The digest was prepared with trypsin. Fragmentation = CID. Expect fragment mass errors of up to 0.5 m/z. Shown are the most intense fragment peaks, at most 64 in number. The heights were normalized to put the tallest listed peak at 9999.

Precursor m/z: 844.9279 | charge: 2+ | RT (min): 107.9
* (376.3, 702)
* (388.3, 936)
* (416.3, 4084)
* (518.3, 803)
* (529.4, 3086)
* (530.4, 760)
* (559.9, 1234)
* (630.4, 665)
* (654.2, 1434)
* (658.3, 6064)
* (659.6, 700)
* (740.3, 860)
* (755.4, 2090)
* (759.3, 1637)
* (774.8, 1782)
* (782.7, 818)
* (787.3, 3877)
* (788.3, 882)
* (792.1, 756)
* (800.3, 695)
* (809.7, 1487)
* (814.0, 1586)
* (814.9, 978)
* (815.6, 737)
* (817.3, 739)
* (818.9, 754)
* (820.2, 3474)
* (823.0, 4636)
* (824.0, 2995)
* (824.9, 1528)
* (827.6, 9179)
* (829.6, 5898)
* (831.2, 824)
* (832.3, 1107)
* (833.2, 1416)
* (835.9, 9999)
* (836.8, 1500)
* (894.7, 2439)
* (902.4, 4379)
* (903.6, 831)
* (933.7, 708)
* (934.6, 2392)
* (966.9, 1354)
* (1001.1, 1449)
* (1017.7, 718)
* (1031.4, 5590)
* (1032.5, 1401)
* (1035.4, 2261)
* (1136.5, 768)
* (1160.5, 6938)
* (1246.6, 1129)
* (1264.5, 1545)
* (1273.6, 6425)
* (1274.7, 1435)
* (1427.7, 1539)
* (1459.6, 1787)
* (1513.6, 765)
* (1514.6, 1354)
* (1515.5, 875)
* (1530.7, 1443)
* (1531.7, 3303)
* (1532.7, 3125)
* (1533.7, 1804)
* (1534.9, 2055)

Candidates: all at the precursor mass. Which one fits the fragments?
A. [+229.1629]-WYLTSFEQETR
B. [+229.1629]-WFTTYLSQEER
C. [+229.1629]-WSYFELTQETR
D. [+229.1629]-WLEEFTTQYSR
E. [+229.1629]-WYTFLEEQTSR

It's D: [+229.1629]-WLEEFTTQYSR. b and y ions with a match: 4 for A, 3 for B, 3 for C, 16 for D and 5 for E.

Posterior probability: 99%
Fragment ions:
  388.3 a1
  416.3 b1
  529.4 b2
  530.4 b2 M+1
  630.4 a3
  654.2 y5
  658.3 b3
  755.4 y6
  759.3 a4
  787.3 b4
  788.3 b4 M+1
  835.9 precursor-18^2+
  902.4 y7
  903.6 y7 M+1
  934.6 b5
  1017.7 b6-18
  1031.4 y8
  1032.5 y8 M+1
  1035.4 b6
  1136.5 b7
  1160.5 y9
  1246.6 b8-18
  1264.5 b8
  1273.6 y10
  1274.7 y10 M+1
  1427.7 b9
  1514.6 b10
  1515.5 b10 M+1